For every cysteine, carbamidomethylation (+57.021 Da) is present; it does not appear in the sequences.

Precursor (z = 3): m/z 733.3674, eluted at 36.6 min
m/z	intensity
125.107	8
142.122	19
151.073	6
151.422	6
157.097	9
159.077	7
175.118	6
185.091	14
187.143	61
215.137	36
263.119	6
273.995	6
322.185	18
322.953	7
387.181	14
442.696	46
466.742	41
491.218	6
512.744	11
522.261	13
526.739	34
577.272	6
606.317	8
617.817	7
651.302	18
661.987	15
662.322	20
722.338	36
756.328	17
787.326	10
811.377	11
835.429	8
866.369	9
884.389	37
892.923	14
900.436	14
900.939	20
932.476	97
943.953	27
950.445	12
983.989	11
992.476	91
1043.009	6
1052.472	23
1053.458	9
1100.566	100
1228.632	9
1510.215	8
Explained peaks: no assignments
Sequence: no confident match
Measured neutral mass: 2197.080 Da

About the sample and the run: The sample was digested using trypsin. The instrument was Orbitrap Exploris 480, and the fragmentation method was HCD.